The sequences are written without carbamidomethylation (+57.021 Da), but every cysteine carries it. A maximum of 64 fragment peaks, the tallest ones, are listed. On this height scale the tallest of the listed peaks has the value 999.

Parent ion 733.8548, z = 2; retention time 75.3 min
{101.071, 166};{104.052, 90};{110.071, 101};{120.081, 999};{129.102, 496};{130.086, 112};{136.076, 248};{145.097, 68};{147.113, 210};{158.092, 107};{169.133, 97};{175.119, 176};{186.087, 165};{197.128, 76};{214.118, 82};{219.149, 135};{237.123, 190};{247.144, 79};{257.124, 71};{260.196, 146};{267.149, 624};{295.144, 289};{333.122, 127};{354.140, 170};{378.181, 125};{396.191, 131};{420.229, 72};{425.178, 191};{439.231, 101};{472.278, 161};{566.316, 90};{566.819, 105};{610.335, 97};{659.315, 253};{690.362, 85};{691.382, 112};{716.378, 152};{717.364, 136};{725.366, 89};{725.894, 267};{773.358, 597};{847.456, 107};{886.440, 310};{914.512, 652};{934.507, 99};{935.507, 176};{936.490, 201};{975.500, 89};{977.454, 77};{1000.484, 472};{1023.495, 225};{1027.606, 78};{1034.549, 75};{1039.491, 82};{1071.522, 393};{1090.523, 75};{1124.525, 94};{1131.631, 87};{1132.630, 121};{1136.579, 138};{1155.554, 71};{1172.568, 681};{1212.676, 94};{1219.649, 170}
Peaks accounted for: 175.119 = y1 | 439.231 = y3 | 659.315 = y5 | 773.358 = y6 | 886.440 = y7 | 1000.484 = y8 | 1071.522 = y9 | 1172.568 = y10 | 295.144 = b2 | 396.191 = b3 | 158.092 = y1-NH3 | 378.181 = b3-H2O | 267.149 = a2 | 120.081 = imm. F | 136.076 = imm. Y
First choice: FFTANLNGYYTR - very strong, 99%
Explained intensity: 45%
Neutral mass: 1465.695 Da
Apparently also in the isolation window: NAM(ox)LSNMACSLIK [z=2] - 147.113 = y1 | 186.087 = b2 | 260.196 = y2 | 333.122 = b3 | 691.382 = y6 | 1023.495 = y9 | 1136.579 = y10

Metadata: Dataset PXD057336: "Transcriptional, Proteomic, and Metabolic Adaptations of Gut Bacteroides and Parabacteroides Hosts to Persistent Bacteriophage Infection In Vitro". The digestion used trypsin. Data were collected with HCD fragmentation on Orbitrap Exploris 480.